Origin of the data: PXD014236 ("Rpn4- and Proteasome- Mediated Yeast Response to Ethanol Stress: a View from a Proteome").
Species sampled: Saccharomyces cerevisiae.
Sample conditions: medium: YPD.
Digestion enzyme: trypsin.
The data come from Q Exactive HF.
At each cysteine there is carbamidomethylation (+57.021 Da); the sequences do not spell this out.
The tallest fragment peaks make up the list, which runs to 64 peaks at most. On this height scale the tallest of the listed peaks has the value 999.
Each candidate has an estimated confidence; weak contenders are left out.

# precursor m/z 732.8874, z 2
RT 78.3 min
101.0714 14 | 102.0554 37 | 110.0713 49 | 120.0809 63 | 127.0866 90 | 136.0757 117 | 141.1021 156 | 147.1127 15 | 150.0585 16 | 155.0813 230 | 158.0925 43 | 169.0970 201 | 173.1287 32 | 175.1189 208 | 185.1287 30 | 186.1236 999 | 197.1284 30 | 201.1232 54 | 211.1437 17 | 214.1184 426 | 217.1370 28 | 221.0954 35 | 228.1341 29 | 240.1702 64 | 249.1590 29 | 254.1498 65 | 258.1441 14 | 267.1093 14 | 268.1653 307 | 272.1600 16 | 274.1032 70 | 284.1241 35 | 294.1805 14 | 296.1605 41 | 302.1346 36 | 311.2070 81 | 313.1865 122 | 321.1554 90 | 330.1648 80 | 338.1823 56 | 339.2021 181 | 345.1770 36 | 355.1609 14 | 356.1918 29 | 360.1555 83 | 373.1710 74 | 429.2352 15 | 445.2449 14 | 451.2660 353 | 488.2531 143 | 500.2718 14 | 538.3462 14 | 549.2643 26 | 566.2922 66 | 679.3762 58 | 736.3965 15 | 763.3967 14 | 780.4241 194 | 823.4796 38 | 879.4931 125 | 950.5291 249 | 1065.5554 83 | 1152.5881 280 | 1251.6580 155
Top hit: NVVSDAVTLDIYR - 0.99
Modified residues: none | Theoretical neutral mass: 1463.7620 Da | Error: -1.2 ppm | Cleavages seen: 11 of 12 | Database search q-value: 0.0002 | Protein's organism: Saccharomyces cerevisiae | Observed mass: 1463.760 Da | Order not shown by the fragments: N1-V2
Fragment matches: 136.08: Y immonium, 158.09: y1-NH3, 173.13: internal-VT-CO, 175.12: y1, 186.12: a2, 201.12: internal-VT, 214.12: b2, 254.15: internal-AVT-H2O, 272.16: internal-AVT, 274.10: internal-SDA, 284.12: internal-VSD-H2O, 296.16: b3-NH3, 302.13: internal-VSD, 313.19: b3, 321.16: y2-NH3, 330.16: internal-TLD, 338.18: y2, 373.17: internal-VSDA, 429.24: internal-VTLD, 451.27: y3, 549.26: y4-NH3, 566.29: y4, 679.38: y5, 763.40: y6-NH3, 780.42: y6, 879.49: y7, 950.53: y8, 1065.56: y9, 1152.59: y10, 1251.66: y11